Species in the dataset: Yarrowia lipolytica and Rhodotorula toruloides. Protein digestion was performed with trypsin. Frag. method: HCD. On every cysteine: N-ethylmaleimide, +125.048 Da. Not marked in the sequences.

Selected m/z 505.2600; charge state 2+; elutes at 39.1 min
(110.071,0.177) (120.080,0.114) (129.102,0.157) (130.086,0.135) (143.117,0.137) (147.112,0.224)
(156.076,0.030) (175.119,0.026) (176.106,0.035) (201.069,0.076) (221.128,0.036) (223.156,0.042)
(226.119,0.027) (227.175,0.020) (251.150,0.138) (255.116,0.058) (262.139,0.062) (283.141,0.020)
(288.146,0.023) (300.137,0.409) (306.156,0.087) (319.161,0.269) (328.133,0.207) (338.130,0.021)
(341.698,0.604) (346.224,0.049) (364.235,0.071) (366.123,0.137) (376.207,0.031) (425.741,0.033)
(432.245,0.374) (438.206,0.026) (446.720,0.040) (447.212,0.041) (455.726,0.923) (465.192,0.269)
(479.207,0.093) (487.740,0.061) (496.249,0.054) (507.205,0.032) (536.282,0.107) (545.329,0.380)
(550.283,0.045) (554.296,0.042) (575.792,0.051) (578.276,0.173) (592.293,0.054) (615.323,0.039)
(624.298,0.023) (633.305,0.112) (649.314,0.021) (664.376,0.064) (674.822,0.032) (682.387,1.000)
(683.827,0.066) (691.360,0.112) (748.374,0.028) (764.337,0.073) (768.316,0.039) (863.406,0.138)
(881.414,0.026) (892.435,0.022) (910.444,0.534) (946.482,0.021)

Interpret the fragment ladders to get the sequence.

Since the precursor at m/z 505.2600 has charge 2+, its neutral mass is 1008.505 Da.

The y ladder begins at 19.018 (water plus a proton) and is read from the C-terminus:
y1 147.112: +128.094 = K
y2 262.139: +115.027 = D
y3 319.161: +57.022 = G
y4 432.245: +113.084 = L/I
y5 545.329: +113.084 = L/I
y6 682.387: +137.058 = H
y7 910.444: +228.057 = C(+125.05)
Subtracting the last y ion from MH+: 99.07 = V

The b ions, taken from the N-terminus, build up from a proton (1.007):
b2 328.133: +327.126 = a gap that may be C(+125.05) + V (this step gives no order)
b3 465.192: +137.059 = H
b4 578.276: +113.084 = L/I
b5 691.360: +113.084 = L/I
b6 748.374: +57.014 = G
b7 863.406: +115.032 = D
MH+ less water exceeds the last b ion by 128.10, corresponding to K

The sequence assigned to this spectrum is VCHLIGDK, and its computed mass is 1008.506 Da. Telling L from I takes more than these masses.

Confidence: 99%
Peak annotations: 110.07 immonium H; 129.10 y_1-H2O+; 130.09 y_1-NH3+; 147.11 y_1+; 223.16 int(HL-CO); 227.18 int(LI); 251.15 int(HL); 262.14 y_2+; 300.14 a_2+; 319.16 y_3+; 328.13 b_2+; 338.13 int(CH-CO); 341.70 y_6++; 364.24 int(HLI); 366.12 int(CH); 432.25 y_4+; 446.72 y_7-H2O++; 447.21 y_7-NH3++; 455.73 y_7++; 465.19 b_3+; 479.21 int(CHL); 545.33 y_5+; 550.28 a_4+; 578.28 b_4+; 592.29 int(CHLI); 664.38 y_6-H2O+; 682.39 y_6+; 691.36 b_5+; 748.37 b_6+; 863.41 b_7+; 892.44 y_7-H2O+; 910.44 y_7+